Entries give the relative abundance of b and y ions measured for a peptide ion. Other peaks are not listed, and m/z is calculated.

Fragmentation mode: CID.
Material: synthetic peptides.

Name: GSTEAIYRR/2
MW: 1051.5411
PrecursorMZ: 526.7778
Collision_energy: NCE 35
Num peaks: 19
175.119 289 y1
246.108 13 b3
304.187 38 y4++
331.220 44 y2
339.706 999 y5++
375.151 23 b4
404.227 90 y6++
446.188 139 b5
454.751 174 y7++
494.283 237 y3
498.267 50 y8++
559.272 26 b6
607.367 70 y4
678.405 87 y5
722.336 13 b7
807.447 19 y6
878.437 401 b8
908.495 5 y7
995.527 1 y8

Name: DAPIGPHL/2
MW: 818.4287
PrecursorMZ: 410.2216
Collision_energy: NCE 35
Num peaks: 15
132.102 16 y1
187.071 323 b2
212.121 3 y4++
269.161 24 y2
284.124 102 b3
344.674 54 b7++
352.708 72 y7++
366.214 121 y3
397.208 300 b4
423.235 691 y4
454.230 91 b5
536.319 278 y5
551.282 2 b6
633.372 999 y6
688.341 48 b7

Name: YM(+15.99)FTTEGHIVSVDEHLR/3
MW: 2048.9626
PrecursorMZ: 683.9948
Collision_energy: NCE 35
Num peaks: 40
213.135 2 y3++
277.656 6 y4++
288.203 7 y2
311.106 90 b2
335.169 3 y5++
425.262 28 y3
428.220 12 y7++
458.174 43 b3
492.200 35 b8++
548.742 25 b9++
554.305 43 y4
559.222 8 b4
598.276 142 b10++
602.825 91 y10++
631.336 72 y11++
660.270 5 b5
669.331 55 y5
691.326 2 b12++
695.857 22 y12++
746.381 101 y13++
748.840 10 b13++
768.400 249 y6
789.312 9 b6
796.905 194 y14++
813.361 7 b14++
846.334 4 b7
855.432 120 y7
870.439 999 y15++
938.433 16 b16++
943.957 24 y16++
954.500 85 y8
983.393 108 b8
1067.584 27 y9
1096.477 5 b9
1195.545 3 b10
1204.643 20 y10
1261.665 2 y11
1282.577 1 b11
1381.646 1 b12
1496.673 1 b13

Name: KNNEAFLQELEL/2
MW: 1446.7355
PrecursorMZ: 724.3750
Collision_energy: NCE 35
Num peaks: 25
243.145 181 b2
261.145 57 y2
357.188 15 b3
374.229 45 y3
409.214 14 b7++
473.243 8 b8++
486.231 70 b4
503.271 100 y4
537.764 103 b9++
557.268 199 b5
594.306 244 b10++
631.330 228 y5
658.828 999 b11++
704.336 341 b6
744.414 152 y6
817.420 369 b7
891.482 137 y7
945.479 331 b8
962.519 66 y8
1074.521 204 b9
1091.562 16 y9
1187.605 407 b10
1205.605 11 y10
1316.648 18 b11
1319.648 3 y11

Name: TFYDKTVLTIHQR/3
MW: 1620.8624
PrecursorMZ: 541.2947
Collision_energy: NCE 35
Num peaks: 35
175.119 24 y1
249.123 169 b2
277.164 40 y4++
303.178 101 y2
327.688 83 y5++
328.158 83 b5++
384.230 58 y6++
412.187 26 b3
428.216 17 b7++
433.764 14 y7++
440.236 415 y3
484.288 54 y8++
484.758 54 b8++
527.214 55 b4
535.282 83 b9++
548.335 66 y9++
553.320 165 y4
591.824 12 b10++
605.849 204 y10++
654.368 283 y5
655.309 110 b5
660.353 33 b11++
687.380 999 y11++
724.383 38 b12++
756.356 24 b6
760.915 86 y12++
767.452 132 y6
855.425 74 b7
866.521 38 y7
967.568 43 y8
968.509 61 b8
1069.556 40 b9
1095.663 1 y9
1182.641 15 b10
1210.690 1 y10

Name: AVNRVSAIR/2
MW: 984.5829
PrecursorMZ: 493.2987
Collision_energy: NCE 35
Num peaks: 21
171.113 64 b2
175.119 451 y1
221.132 2 b4++
285.156 15 b3
288.203 58 y2
314.182 2 b6++
349.701 16 b7++
351.224 67 y6++
359.240 89 y3
406.243 15 b8++
408.246 86 y7++
441.257 161 b4
446.272 361 y4
457.780 14 y8++
540.325 57 b5
545.341 483 y5
627.357 106 b6
698.394 474 b7
701.442 7 y6
811.478 999 b8
815.485 15 y7

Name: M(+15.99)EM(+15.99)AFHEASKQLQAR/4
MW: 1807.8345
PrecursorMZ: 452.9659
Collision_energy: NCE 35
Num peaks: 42
175.119 49 y1
187.611 16 y3++
244.153 28 y4++
246.156 105 y2
248.489 4 y6+++
277.085 118 b2
277.500 118 y7+++
301.179 6 y8+++
308.182 76 y5++
344.193 85 y9+++
372.230 108 y6++
374.215 233 y3
390.146 999 b6++
398.835 258 b10+++
424.121 136 b3
438.902 557 y11+++
462.581 879 y12+++
479.216 91 b12+++
487.299 341 y4
495.158 49 b4
515.786 777 y9++
521.903 40 b13+++
533.702 100 b9++
545.582 16 b14+++
584.315 212 y10++
597.750 88 b10++
615.357 180 y5
642.226 63 b5
657.849 53 y11++
661.779 18 b11++
693.368 52 y12++
718.321 7 b12++
743.452 11 y6
779.285 4 b6
782.350 4 b13++
830.484 5 y7
831.407 3 y14++
901.521 7 y8
908.328 1 b7
979.365 18 b8
1030.564 1 y9
1066.397 21 b9

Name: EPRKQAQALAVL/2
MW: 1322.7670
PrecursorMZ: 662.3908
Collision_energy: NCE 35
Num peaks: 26
227.103 1 b2
231.170 15 y2
302.207 4 y3
383.204 6 b3
415.292 13 y4
455.249 29 b8++
471.293 6 y9++
486.329 12 y5
511.299 14 b4
511.791 50 b9++
547.309 105 b10++
549.343 18 y10++
596.844 372 b11++
597.870 999 y11++
614.387 7 y6
639.357 42 b5
685.424 3 y7
710.394 19 b6
813.483 5 y8
838.453 35 b7
909.490 35 b8
941.578 9 y9
1022.574 19 b9
1093.611 12 b10
1097.679 2 y10
1192.680 2 b11

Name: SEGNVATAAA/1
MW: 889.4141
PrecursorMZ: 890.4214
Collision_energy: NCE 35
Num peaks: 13
274.103 2 b3
333.177 4 y4
388.146 8 b4
404.214 37 y5
487.215 118 b5
503.282 21 y6
558.252 157 b6
617.325 6 y7
659.299 142 b7
674.347 34 y8
730.337 701 b8
801.374 999 b9
803.389 9 y9